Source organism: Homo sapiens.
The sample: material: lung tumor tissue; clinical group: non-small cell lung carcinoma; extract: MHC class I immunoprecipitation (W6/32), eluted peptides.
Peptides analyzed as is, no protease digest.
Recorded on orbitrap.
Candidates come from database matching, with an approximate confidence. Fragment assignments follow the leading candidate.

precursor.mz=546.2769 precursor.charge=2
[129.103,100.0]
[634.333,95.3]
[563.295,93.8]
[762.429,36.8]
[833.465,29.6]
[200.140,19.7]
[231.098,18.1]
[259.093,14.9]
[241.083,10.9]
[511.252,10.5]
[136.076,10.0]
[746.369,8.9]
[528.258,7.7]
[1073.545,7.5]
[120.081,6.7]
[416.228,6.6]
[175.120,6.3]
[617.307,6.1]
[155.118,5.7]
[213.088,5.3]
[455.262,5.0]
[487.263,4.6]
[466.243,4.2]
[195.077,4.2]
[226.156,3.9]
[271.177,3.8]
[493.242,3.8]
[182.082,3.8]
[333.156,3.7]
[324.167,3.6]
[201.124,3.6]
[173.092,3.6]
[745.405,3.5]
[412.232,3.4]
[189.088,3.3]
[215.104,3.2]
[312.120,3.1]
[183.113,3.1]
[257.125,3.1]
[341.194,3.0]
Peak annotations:
- y4, 466.243
- y5 +P, 563.295
- y6 +A, 634.333
- y7 +K, 762.429
- y8 +A, 833.465
- b2 +EE, 259.093
- y6-NH3, 617.307
- y7-NH3, 745.405
- b2-H2O, 241.083
- b3-H2O, 312.120
- b5-H2O, 511.252
- a2, 231.098
- int. AK, 200.140
- int. AKA, 271.177
- int. PSR, 341.194
- int. APSR, 412.232
- imm. F, 120.081
Candidate sequences:
1) EEAKAPSRGF (confidence 0.99)
Elemental formula: C47H74N14O16
Theoretical neutral mass: 1090.5407 Da
Precursor error: -1.4 ppm
Explained intensity: 63%
Species: Homo sapiens
Stretches of unproven order: S7-F10